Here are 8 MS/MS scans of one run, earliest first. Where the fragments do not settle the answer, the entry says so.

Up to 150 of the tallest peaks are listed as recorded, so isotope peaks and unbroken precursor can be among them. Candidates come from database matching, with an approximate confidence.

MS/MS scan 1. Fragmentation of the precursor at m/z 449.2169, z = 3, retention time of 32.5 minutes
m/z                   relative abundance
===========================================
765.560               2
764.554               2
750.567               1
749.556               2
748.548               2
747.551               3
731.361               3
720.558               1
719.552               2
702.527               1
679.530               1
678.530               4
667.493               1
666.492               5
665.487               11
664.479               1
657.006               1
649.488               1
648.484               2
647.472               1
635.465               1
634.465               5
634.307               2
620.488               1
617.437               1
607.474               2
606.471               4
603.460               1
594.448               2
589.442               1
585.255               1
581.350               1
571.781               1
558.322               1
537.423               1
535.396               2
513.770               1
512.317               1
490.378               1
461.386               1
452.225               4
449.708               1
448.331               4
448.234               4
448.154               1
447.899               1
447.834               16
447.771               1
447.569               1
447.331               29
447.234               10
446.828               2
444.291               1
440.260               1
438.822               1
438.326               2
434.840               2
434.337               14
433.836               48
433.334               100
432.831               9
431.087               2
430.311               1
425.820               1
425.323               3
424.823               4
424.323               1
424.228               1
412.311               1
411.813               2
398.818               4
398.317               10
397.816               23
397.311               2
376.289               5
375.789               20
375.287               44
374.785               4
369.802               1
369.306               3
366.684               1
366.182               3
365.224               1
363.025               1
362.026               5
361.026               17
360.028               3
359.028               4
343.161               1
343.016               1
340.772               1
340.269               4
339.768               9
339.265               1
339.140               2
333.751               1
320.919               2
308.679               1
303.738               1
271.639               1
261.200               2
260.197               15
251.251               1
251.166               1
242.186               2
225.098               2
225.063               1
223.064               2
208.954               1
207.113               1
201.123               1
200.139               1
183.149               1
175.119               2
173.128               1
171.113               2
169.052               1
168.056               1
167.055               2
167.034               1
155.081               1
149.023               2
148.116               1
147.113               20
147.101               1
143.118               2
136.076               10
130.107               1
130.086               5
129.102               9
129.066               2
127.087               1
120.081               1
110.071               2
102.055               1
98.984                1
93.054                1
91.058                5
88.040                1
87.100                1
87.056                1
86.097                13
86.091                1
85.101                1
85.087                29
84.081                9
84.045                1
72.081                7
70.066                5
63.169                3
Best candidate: SHNLYPGDSLDK - highly likely, 85% / something else - less likely, 15%
Assignments: y1+ 147.113, immonium L/I 86.097, immonium Y 136.076, immonium K-NH3 84.081, y1-H2O+ 129.102, y1-NH3+ 130.086, immonium P 70.066, b4+ 452.225, y7+ 731.361, y7++ 366.182, y6+ 634.307, b2+ 225.098, immonium H 110.071, b3+ 339.140, y1+ isotope 148.116, immonium D 88.040, y7++ isotope 366.684, immonium L/I isotope 87.100, immonium N 87.056, a4+ 424.228, y1-H2O+ isotope 130.107

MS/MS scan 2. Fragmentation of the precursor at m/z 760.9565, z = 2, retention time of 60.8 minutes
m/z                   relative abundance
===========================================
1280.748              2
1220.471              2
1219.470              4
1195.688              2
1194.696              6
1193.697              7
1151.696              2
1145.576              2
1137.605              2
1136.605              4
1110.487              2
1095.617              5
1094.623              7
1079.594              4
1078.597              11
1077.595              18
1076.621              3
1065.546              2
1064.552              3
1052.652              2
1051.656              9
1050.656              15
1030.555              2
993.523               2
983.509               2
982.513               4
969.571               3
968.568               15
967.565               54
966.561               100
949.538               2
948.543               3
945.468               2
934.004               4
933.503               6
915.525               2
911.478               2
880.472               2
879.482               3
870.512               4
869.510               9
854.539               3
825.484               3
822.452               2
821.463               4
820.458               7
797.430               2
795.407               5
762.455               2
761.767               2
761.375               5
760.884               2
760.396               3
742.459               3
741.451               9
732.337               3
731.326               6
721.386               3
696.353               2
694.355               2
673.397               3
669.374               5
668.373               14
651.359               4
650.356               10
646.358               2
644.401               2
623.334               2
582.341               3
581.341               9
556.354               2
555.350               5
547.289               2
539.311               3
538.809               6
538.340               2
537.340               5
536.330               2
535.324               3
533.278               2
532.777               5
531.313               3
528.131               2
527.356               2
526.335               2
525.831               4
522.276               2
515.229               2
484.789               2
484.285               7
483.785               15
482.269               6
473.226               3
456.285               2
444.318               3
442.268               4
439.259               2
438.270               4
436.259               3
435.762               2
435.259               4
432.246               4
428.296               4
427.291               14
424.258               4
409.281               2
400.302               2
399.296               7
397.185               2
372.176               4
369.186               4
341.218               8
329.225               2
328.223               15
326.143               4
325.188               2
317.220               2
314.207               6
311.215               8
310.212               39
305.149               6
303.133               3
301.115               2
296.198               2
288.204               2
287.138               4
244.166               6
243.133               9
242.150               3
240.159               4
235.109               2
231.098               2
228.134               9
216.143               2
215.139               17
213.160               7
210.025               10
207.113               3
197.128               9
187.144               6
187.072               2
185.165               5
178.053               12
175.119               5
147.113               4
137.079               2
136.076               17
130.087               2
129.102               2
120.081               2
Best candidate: LTIVQPPQIVDAVK - almost certain, 99%
Assignments: y9+ 966.561, y9+ isotope 967.565, b3-H2O+ 310.212, y10-NH3+ 1077.595, b2+ 215.139, y9++ 483.785, y9+ 2nd isotope 968.568, b3+ 328.223, b4+ 427.291, y10-NH3+ isotope 1078.597, PPQIVD internal 650.356, VQ internal 228.134, b2-H2O+ 197.128, y8+ 869.510, IVQ internal 341.218, b3-H2O+ isotope 311.215, a4+ 399.296, IV internal 213.160, y10+ 1094.623, y11+ 1193.697, y9++ isotope 484.285, TIV internal 314.207, a2+ 187.144, y10-H2O++ 538.809, y11+ isotope 1194.696, b5+ 555.350, y10+ isotope 1095.617, IV-CO internal 185.165, b5-H2O+ 537.340, y10-NH3+ 2nd isotope 1079.594, TIVQ internal 442.268, y1+ 147.113, IVQP internal 438.270, y8+ isotope 870.512, y8++ 435.259, b4+ isotope 428.296, PPQIVD internal isotope 651.359, y4+ 432.246, y10-H2O++ isotope 539.311, y5+ 531.313, y9-H2O+ 948.543, y9+ 3rd isotope 969.571, PPQIV internal 535.324, PPQI internal 436.259, QI internal 242.150, a4+ isotope 400.302, b3+ isotope 329.225, y9++ 2nd isotope 484.789, TIV-H2O internal 296.198, y1-H2O+ 129.102, y8++ isotope 435.762, a5+ 527.356, b5-H2O+ isotope 538.340, VQP internal 325.188, b5+ isotope 556.354, b2+ isotope 216.143, PPQIV internal isotope 536.330, y3+ 317.220, y9-H2O+ isotope 949.538, b4-H2O+ 409.281, y6+ 644.401, y1-NH3+ 130.087, DA internal 187.072

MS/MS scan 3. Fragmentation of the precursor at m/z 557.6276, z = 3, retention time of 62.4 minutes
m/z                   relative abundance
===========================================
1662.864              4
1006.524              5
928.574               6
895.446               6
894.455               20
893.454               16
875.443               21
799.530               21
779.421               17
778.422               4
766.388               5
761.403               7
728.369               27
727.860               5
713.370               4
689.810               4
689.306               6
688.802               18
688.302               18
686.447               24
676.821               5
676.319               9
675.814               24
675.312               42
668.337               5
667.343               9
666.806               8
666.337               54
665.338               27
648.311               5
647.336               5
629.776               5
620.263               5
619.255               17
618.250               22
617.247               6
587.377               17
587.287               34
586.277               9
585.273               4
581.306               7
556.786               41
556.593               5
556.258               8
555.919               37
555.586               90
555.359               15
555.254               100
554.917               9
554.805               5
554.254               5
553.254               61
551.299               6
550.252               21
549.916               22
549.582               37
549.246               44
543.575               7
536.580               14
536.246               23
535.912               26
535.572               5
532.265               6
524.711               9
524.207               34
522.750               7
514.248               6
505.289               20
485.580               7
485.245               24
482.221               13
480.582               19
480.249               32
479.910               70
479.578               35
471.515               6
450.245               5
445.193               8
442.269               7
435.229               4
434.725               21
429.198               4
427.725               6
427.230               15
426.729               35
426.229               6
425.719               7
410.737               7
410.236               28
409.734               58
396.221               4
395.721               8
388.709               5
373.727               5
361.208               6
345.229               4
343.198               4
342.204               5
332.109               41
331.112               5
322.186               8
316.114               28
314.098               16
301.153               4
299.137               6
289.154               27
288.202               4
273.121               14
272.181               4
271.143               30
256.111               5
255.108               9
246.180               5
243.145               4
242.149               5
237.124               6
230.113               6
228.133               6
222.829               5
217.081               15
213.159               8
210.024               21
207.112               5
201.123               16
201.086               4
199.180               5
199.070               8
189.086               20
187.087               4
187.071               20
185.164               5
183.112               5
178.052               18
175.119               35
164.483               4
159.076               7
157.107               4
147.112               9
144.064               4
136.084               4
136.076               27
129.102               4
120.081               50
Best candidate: EVVRDFFLNTQFR - almost certain, 99%
Assignments: b11-H2O++ 666.337, immonium F 120.081, y1+ 175.119, b6-H2O+ 728.369, y5+ 665.338, b7-H2O+ 875.443, b7+ 893.454, a2+ 201.123, y2+ 322.186, b5-H2O+ 581.306, y6-NH3+ 761.403, y4+ 551.299, y3+ 450.245, y5-NH3+ 648.311, b8+ 1006.524, y5-H2O+ 647.336, y6+ 778.422, y11-NH3++ 713.370, y1-H2O+ 157.107

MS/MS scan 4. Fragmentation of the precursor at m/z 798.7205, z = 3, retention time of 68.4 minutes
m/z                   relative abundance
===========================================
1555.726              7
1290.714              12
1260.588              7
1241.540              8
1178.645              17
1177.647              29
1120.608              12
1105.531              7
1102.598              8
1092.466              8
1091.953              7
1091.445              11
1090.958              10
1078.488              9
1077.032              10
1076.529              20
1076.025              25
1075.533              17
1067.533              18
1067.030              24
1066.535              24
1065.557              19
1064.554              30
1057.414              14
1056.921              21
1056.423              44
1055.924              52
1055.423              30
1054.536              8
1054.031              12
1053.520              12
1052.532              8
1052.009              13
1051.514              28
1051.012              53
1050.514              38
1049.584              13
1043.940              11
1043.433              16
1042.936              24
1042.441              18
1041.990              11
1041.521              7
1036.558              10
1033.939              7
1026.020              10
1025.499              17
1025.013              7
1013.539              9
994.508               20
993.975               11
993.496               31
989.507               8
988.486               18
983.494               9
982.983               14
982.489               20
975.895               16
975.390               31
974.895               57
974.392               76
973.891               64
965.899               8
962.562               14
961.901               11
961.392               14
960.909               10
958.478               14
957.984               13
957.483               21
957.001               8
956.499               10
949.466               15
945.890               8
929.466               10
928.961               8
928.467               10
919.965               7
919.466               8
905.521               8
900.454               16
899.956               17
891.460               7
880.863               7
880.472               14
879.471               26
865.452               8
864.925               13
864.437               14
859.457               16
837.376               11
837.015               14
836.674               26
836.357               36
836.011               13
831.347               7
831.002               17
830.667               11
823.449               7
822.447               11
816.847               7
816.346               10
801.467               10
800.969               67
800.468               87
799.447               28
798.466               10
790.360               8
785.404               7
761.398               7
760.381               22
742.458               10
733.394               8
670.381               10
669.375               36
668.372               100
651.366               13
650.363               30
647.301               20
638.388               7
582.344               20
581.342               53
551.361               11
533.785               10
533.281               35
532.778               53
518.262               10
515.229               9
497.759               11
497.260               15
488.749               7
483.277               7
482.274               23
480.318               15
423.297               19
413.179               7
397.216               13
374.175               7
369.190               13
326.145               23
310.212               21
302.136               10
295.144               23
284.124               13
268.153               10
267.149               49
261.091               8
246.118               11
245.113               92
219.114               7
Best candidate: FFWDAPGDRPLDHPGLINTPE - highly likely, 90%
Assignments: y6-H2O+ 668.372, y2+ 245.113, y19++ isotope 1051.012, a2+ 267.149, y19++ 1050.514, y6-H2O+ isotope 669.375, y19++ 2nd isotope 1051.514, b19-H2O++ 1066.535, b19-H2O++ isotope 1067.030, DRPL internal 482.274, b2+ 295.144, y18++ 957.483, b19-H2O++ 2nd isotope 1067.533, y17++ 899.956, b19++ 1075.533, y17++ isotope 900.454, y16++ 864.437, y18++ 2nd isotope 958.478, DAP internal 284.124, y19++ 3rd isotope 1052.009, y18++ isotope 957.984, DRP internal 369.190, y2+ isotope 246.118, y19-NH3++ 1041.990, y8-H2O+ 822.447, y6-H2O+ 2nd isotope 670.381, a2+ isotope 268.153, DRPL internal isotope 483.277, b18++ 1025.013, y19-H2O++ 1041.521, y8-H2O+ isotope 823.449, y17-NH3++ 891.460

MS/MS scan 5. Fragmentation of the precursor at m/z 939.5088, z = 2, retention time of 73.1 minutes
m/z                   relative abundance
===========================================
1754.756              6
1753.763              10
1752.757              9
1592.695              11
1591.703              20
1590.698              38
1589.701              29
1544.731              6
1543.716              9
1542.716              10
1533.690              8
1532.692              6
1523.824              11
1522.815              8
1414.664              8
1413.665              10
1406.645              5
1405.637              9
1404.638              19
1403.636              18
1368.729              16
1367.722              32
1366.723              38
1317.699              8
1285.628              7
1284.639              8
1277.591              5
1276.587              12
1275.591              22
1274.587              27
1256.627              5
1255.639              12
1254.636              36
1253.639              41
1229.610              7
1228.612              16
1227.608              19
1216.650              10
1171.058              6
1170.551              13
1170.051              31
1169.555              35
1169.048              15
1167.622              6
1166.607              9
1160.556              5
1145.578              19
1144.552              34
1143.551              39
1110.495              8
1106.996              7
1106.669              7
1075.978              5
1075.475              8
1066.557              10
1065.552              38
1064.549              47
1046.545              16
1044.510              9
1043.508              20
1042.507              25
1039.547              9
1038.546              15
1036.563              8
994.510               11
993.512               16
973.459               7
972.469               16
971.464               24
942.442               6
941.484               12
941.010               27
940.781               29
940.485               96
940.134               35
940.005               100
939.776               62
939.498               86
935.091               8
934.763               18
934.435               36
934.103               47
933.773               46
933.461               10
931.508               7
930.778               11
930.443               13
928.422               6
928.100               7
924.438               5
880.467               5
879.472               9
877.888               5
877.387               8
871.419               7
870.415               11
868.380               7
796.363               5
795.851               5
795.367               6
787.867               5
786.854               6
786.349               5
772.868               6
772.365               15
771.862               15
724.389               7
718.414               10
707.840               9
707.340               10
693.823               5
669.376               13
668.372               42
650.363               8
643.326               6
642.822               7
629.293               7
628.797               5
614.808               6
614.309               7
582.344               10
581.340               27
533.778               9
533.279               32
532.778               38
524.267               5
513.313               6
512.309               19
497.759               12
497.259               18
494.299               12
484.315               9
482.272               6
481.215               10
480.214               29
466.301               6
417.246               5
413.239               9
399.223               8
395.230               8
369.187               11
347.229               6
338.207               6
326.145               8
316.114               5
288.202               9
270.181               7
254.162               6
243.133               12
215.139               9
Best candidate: ELLGVISQSNITEFSLK - highly likely, 90%
Assignments: y11+ 1253.639, y12+ 1366.723, y11+ isotope 1254.636, y12+ isotope 1367.722, b5+ 512.309, y12+ 2nd isotope 1368.729, y9+ 1038.546, b2+ 243.133, y11+ 2nd isotope 1255.639, y4+ 494.299, y14+ isotope 1523.824, y9+ isotope 1039.547, y10+ 1166.607, a5+ 484.315, b4+ 413.239, a2+ 215.139, b4-H2O+ 395.230, y14+ 1522.815, y6+ 724.389, b5+ isotope 513.313, b3-H2O+ 338.207, y3+ 347.229

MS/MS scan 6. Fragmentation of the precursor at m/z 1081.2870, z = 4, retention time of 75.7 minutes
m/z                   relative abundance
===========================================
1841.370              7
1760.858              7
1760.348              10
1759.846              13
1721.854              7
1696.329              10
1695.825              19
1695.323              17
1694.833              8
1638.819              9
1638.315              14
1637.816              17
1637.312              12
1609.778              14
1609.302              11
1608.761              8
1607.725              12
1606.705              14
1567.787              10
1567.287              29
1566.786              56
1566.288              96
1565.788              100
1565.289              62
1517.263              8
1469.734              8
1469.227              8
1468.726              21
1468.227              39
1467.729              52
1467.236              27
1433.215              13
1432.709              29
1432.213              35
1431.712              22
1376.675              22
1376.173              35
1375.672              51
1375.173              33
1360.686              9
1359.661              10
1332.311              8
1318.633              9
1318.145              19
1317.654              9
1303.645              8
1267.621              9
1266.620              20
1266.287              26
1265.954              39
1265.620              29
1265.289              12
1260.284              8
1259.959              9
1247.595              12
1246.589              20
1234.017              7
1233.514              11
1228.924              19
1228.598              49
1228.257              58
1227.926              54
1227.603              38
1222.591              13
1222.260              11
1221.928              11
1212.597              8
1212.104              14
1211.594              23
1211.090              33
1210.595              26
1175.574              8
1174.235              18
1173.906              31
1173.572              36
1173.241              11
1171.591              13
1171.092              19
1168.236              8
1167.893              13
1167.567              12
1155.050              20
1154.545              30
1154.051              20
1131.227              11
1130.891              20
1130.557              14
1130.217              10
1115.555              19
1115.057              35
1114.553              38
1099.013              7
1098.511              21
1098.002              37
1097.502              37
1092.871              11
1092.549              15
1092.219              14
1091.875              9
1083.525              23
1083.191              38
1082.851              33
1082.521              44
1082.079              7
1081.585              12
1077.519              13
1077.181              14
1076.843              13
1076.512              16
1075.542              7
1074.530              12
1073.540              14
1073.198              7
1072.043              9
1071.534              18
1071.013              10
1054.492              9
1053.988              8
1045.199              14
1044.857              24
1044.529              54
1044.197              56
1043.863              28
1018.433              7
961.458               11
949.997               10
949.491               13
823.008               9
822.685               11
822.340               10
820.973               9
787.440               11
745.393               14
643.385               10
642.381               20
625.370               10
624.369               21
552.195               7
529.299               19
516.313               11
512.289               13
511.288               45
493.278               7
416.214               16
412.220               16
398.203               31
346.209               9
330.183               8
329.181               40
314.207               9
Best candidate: TQVSILYEDGSPVAIDTILISTQHDEHIGDITDNDAVQAK - almost certain, 99%
Assignments: y29++ isotope 1565.788, y29++ 2nd isotope 1566.288, y29++ 1565.289, y29+++ isotope 1044.197, y29++ 3rd isotope 1566.786, y29+++ 2nd isotope 1044.529, y27++ isotope 1467.729, y25++ isotope 1375.672, b5-H2O+ 511.288, b3+ 329.181, y35+++ 2nd isotope 1265.954, y27++ 2nd isotope 1468.227, y34+++ 1227.603, y20++ 1097.502, y20++ isotope 1098.002, y33+++ isotope 1173.572, y25++ 2nd isotope 1376.173, y26++ isotope 1432.213, y25++ 1375.173, y22++ isotope 1211.090, y33+++ 2nd isotope 1173.906, b4-H2O+ 398.203, y21++ isotope 1154.545, y35+++ isotope 1265.620, y26++ 2nd isotope 1432.709, y29+++ 1043.863, y27++ 1467.236, y22++ 1210.595, y35+++ 3rd isotope 1266.287, y29+++ 3rd isotope 1044.857, y22++ 2nd isotope 1211.594, y25++ 3rd isotope 1376.675, y26++ 1431.712, y27++ 3rd isotope 1468.726, y20++ 2nd isotope 1098.511, b6-H2O+ 624.369, y32+++ 2nd isotope 1130.891, y21++ 2nd isotope 1155.050, b6+ 642.381, y12+ 1246.589, y21++ 1154.051, y32++ 2nd isotope 1695.825, b5+ 529.299, y24++ isotope 1318.145, y33+++ 3rd isotope 1174.235, y31++ isotope 1637.816, y32++ isotope 1695.323, b4+ 416.214, y31+++ 2nd isotope 1092.549, y31++ 2nd isotope 1638.315, y32+++ isotope 1130.557, y15-NH3+ isotope 1609.778, y31+++ isotope 1092.219, y7+ 745.393, y22++ 3rd isotope 1212.104, y26++ 3rd isotope 1433.215, b5-H2O+ isotope 512.289, y10+ 1074.530, y31++ 1637.312, y35+++ 1265.289, y12+ isotope 1247.595, b7-H2O+ 787.440, y5+ 516.313, y32+++ 3rd isotope 1131.227, y9+ 961.458, y33+++ 1173.241, y32+++ 1130.217, b6-H2O+ isotope 625.370, y32++ 3rd isotope 1696.329, y13+ 1359.661, b6+ isotope 643.385, SIL internal 314.207, y24++ 1317.654, y31++ 3rd isotope 1638.819, y19++ isotope 1054.492, y3+ 346.209, y31+++ 1091.875, y15-NH3+ 1608.761, y32++ 1694.833, y19++ 1053.988, b3+ isotope 330.183, b11-H2O+ 1175.574, y10+ isotope 1075.542, y20++ 3rd isotope 1099.013

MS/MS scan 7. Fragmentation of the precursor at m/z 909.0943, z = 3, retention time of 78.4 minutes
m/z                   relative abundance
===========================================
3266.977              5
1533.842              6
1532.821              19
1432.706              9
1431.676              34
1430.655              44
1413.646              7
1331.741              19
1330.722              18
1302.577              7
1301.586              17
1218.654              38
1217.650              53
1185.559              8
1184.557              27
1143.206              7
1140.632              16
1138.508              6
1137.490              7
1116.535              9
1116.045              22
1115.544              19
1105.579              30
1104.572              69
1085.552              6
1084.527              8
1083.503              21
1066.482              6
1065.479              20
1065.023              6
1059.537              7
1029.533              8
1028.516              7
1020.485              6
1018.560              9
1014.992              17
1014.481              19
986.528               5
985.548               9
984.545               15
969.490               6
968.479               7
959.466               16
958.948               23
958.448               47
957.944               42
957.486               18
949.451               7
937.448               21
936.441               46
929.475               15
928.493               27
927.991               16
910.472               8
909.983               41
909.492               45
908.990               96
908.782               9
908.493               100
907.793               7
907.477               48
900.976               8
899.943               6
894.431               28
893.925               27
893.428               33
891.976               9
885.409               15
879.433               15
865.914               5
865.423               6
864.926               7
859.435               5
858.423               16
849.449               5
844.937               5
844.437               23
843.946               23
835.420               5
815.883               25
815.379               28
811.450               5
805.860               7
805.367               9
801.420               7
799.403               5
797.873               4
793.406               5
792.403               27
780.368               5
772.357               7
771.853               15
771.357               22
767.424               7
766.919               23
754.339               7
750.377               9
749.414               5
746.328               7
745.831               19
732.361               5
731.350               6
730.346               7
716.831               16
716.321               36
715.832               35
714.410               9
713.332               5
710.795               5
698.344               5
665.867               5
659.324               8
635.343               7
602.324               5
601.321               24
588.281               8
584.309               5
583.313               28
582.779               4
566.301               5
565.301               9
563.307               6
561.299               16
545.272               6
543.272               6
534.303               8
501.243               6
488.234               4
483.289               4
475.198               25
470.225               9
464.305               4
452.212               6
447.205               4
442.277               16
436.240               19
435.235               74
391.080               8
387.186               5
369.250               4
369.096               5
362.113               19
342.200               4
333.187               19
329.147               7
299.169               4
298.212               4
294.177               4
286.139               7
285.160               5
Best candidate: AFIGAM[Oxidation]VNGMEYLQTFGEDTVPYR - about even, 50% / AFIGAMVNGM[Oxidation]EYLQTFGEDTVPYR - less likely, 35%
The fragments leave the site open.
Assignments under the best match: y3+ 435.235, y8+ 936.441, y10+ 1184.557, y8+ isotope 937.448, y9+ 1083.503, y3+ isotope 436.240, y23+++ 885.409, y7+ 879.433, y6+ 750.377, y4+ 534.303, y10+ isotope 1185.559, b11+ 1137.490, y5+ 635.343, b13+ 1413.646

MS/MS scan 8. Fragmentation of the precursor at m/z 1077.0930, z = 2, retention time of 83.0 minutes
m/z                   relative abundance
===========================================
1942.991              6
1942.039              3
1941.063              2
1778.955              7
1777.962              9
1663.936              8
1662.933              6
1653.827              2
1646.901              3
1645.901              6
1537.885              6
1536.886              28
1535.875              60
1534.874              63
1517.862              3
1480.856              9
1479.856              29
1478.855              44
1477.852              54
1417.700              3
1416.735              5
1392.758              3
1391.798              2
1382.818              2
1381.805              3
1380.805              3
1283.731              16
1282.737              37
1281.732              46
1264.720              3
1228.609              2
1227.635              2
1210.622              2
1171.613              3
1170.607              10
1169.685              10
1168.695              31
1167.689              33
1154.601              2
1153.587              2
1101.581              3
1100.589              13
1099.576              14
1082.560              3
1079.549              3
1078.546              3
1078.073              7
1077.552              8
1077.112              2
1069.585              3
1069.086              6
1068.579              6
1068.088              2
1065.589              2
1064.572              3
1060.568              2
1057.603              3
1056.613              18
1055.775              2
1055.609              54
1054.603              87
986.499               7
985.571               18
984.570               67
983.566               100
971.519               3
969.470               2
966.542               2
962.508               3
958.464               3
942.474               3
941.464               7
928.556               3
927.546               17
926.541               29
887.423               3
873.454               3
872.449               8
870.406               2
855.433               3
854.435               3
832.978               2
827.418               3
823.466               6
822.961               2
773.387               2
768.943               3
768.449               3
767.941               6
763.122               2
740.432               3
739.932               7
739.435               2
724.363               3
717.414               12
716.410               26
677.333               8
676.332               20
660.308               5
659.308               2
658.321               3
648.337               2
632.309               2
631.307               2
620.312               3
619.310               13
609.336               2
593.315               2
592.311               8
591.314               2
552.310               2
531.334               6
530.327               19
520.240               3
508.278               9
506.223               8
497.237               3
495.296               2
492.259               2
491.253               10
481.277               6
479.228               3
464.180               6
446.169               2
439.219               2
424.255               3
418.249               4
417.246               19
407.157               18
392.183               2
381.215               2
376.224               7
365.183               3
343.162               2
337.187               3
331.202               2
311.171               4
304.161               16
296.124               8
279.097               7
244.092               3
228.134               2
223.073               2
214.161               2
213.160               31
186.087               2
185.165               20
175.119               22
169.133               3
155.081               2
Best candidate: VIYDQGPVNLAGPIWLLER - almost certain, 99%
Assignments: y8+ 983.566, y9+ 1054.603, y8+ isotope 984.570, y14+ 1534.874, y14+ isotope 1535.875, y13+ 1477.852, y9+ isotope 1055.609, y11+ 1281.732, y13+ isotope 1478.855, y11+ isotope 1282.737, y10+ 1167.689, b2+ 213.160, y10+ isotope 1168.695, y7+ 926.541, y13+ 2nd isotope 1479.856, y14+ 2nd isotope 1536.886, y5+ 716.410, y1+ 175.119, a2+ 185.165, b6+ 676.332, y4+ 530.327, y3+ 417.246, YDQ internal 407.157, y9+ 2nd isotope 1056.613, y8+ 2nd isotope 985.571, y7+ isotope 927.546, y2+ 304.161, y11+ 2nd isotope 1283.731, b10+ 1099.576, b10+ isotope 1100.589, b5+ 619.310, y5+ isotope 717.414, b11+ 1170.607, b4+ 491.253, y16+ 1777.962, y13+ 3rd isotope 1480.856, y15+ isotope 1663.936, b8+ 872.449, b6+ isotope 677.333, y16+ isotope 1778.955, b3+ 376.224, YD internal 279.097, b9+ 986.499, y15-NH3++ 823.466, y14+ 3rd isotope 1537.885, y14++ 767.941, precursor-NH3++ 1068.579, y4+ isotope 531.334, y15-NH3+ 1645.901, precursor-NH3++ isotope 1069.086, y15+ 1662.933, YDQG internal 464.180, y3+ isotope 418.249, PVN internal 311.171, y7+ 2nd isotope 928.556, y15-NH3+ isotope 1646.901, DQ internal 244.092, b11+ isotope 1171.613, b10-NH3+ 1082.560, y17-NH3++ 962.508, b5+ isotope 620.312, y14++ isotope 768.449, y12+ 1380.805, precursor-NH3++ 2nd isotope 1069.585, b6-H2O+ 658.321, b8-NH3+ 855.433, IYDQ internal 520.240, y12+ isotope 1381.805, PVNL internal 424.255, b8+ isotope 873.454, y14-NH3+ 1517.862, b8-H2O+ 854.435, b12+ 1227.635, b9-NH3+ 969.470, NL internal 228.134, a6+ 648.337, b11-NH3+ 1153.587, PVNLA internal 495.296, IYD internal 392.183, y15-H2O++ 822.961, b6-NH3+ 659.308, b7+ 773.387, b4+ isotope 492.259, b12-NH3+ 1210.622, QG internal 186.087, precursor-H2O++ 1068.088, a5+ 591.314, GP internal 155.081, y8-NH3+ 966.542, b2+ isotope 214.161, y12+ 2nd isotope 1382.818, y13++ 739.435

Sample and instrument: The sample was taken from Synechocystis sp. PCC 6803 substr. GT-S. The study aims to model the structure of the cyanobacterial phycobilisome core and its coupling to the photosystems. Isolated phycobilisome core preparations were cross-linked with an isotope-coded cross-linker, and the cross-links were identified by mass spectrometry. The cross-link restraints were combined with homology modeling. The sample: treatment: BS3 chemical cross-linking. The digest was prepared with trypsin. The mass spectrometer was Q Exactive HF.